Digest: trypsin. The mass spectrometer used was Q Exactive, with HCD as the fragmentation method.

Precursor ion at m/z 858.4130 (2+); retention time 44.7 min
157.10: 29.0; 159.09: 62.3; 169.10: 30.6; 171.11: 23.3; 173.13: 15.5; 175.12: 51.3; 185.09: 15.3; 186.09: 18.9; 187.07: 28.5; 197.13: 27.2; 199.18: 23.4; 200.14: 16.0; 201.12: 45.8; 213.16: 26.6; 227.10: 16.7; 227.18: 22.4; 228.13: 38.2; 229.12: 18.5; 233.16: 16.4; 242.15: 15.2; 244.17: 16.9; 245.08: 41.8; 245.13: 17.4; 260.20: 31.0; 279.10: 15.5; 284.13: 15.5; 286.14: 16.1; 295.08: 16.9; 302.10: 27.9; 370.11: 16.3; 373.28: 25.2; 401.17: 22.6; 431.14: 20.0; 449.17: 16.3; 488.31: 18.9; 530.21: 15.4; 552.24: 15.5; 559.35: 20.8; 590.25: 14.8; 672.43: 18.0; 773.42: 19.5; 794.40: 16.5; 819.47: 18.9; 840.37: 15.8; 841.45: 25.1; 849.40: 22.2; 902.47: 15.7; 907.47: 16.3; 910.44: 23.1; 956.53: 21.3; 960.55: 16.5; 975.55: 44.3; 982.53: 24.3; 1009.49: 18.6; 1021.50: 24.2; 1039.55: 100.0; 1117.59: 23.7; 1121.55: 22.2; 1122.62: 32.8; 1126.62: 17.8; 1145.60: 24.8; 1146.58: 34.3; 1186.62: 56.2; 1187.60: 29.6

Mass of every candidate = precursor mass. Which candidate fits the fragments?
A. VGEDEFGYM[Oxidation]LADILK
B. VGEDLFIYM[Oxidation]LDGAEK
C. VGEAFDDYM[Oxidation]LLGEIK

The answer is A.

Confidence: almost certain
Matched peaks: 157.10 b2, 260.20 y2, 286.14 b3, 302.10 int. GED, 373.28 y3, 401.17 b4, 431.14 int. GEDE, 449.17 int. DEFG, 488.31 y4, 530.21 b5, 559.35 y5, 672.43 y6, 819.47 y7, 849.40 prec-18(2+), 975.55 y9-64, 982.53 y8, 1039.55 y9, 1122.62 y10-64, 1186.62 y10